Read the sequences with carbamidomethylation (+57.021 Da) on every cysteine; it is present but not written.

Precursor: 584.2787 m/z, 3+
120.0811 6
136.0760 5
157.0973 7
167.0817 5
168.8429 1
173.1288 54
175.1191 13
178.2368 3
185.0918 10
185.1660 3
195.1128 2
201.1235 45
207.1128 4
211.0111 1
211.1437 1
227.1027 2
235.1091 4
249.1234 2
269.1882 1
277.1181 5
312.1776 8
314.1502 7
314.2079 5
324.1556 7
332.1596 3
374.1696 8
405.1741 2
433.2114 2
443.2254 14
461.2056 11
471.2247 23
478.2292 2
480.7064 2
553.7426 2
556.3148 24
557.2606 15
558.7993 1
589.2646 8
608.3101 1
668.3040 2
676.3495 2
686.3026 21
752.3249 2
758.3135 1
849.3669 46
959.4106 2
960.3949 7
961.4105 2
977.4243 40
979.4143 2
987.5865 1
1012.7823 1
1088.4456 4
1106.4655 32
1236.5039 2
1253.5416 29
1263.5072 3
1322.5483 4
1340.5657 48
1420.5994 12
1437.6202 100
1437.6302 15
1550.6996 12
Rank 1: SLIPSFEQYENMHR
Chance of being right: 0.99
Other possibilities: none
Mods: none; Calculated monoisotopic mass: 1749.8145 Da; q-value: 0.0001; Protein: Acetyl-coenzyme A synthetase (LOC113494016, A0A7E5VHY8); Protein's organism: Trichoplusia ni; Precursor neutral mass: 1749.814 Da; Order taken from the database: S1-L2, N11-M12
Ion assignments: 1437.6202 y11; 173.1288 a2; 1340.5657 y10; 849.3669 y6; 201.1235 b2; 977.4243 y7; 1106.4655 y8; 1253.5416 y9; 686.3026 y5; 557.2606 y4; 175.1191 y1; 1420.5994 y11-NH3; 1550.6996 y12; 461.2056 internal PSFE; 185.0918 internal PS; 312.1776 y2; 589.2646 internal PSFEQ; 157.0973 internal PS-CO; 314.1502 internal PSF-H2O; 960.3949 y7-NH3; 120.0811 F immonium; 167.0817 internal PS-H2O; 314.2079 b3; 277.1181 internal FE; 136.0760 Y immonium; 1322.5483 y10-H2O; 207.1128 internal SF-CO; 235.1091 internal SF; 1088.4456 y8-H2O; 332.1596 internal PSF; 959.4106 y7-H2O; 405.1741 internal FEQ; 249.1234 internal FE-CO; 1236.5039 y9-NH3; 480.7064 y7-NH3++; 553.7426 y8++; 752.3249 internal PSFEQY; 211.1437 internal IP

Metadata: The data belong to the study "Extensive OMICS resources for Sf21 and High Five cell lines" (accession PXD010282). Organisms in this study: Spodoptera frugiperda and Trichoplusia ni. Sample conditions: strain: High Five; material: cells; extract: tryptic peptides, high pH reversed-phase prefractionated; method: MaxQuant Andromeda peak list, HCD FTMS. Proteins were proteolysed with trypsin. Charge deconvolution was applied to those fragments whose charge was readable.